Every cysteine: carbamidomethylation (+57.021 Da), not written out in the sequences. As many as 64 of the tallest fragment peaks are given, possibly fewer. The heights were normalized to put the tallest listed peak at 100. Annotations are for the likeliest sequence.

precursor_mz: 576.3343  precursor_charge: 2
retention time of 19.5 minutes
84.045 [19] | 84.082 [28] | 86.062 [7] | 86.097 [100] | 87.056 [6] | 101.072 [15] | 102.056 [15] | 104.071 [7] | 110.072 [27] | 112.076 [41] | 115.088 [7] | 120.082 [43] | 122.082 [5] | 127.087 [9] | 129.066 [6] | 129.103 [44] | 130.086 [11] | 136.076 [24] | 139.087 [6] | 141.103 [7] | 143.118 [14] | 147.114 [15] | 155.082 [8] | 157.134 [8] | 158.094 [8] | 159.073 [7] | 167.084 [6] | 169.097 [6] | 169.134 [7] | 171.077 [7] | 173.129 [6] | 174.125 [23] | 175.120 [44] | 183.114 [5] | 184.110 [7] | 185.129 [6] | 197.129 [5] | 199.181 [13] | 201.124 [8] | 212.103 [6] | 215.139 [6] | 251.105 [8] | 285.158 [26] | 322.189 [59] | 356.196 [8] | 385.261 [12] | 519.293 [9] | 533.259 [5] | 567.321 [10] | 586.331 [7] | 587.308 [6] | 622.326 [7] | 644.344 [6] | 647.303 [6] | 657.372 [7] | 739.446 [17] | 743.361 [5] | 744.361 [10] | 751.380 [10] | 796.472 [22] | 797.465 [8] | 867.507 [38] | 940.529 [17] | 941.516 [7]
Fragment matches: 175.120 = y1+; 385.261 = y3+; 739.446 = y7+; 796.472 = y8+; 867.507 = y9+; 285.158 = b2+; 356.196 = b3+; 158.094 = y1-NH3+; 129.103 = a1+; 567.321 = parent-H2O++; 84.045 = imm(Q-NH3); 86.097 = imm(L/I); 101.072 = imm(Q)
Best candidate: K(+27.99)QAGPASVPLR
Match probability: 55%

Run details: The sample was obtained from Homo sapiens. Sample conditions: material: kidney biopsy, formalin-fixed paraffin-embedded; clinical group: focal segmental glomerulosclerosis (children). The proteins had been digested by trypsin. Mass spectrometer Q Exactive HF, fragmentation HCD.